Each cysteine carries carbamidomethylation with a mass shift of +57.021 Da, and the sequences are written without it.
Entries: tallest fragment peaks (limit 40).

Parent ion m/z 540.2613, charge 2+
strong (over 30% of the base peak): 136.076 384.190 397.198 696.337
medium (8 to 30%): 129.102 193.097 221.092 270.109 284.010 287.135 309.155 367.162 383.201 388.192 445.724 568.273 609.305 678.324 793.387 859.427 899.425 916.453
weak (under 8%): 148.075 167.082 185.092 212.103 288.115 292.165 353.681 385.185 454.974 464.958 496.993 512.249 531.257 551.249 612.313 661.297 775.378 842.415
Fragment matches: 136.076 = immonium Y, 167.082 = PS-H2O internal, 185.092 = PS internal, 193.097 = a2+, 212.103 = PN internal, 221.092 = b2+, 270.109 = y3-NH3+, 287.135 = y3+, 292.165 = YK internal, 309.155 = PPN internal, 367.162 = y4-NH3+, 384.190 = y4+, 388.192 = b7-H2O++, 397.198 = b7++, 445.724 = b8++, 512.249 = b4+, 531.257 = prec-H2O++, 551.249 = y6-NH3+, 568.273 = y6+, 609.305 = b5+, 678.324 = b6-H2O+, 696.337 = b6+, 775.378 = b7-H2O+, 793.387 = b7+, 859.427 = y8+, 899.425 = y9-NH3+, 916.453 = y9+
Candidates, best first: {"YGYKPSPPNG": "99%"}
Modified residues: none; Elemental formula: C50H70N12O15; Calculated mass: 1078.5084 Da; Cleavages seen: 7 of 9; Protein match: Group XIIA secretory phospholipase A2 (PLA2G12A, Q9BZM1); Location: 77-86; Taxon: Homo sapiens; Measured neutral mass: 1078.508 Da; Order not shown by the fragments: Y3-K4, N9-G10

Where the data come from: The sample analysed here came from Homo sapiens. The spectra were recorded with HCD fragmentation.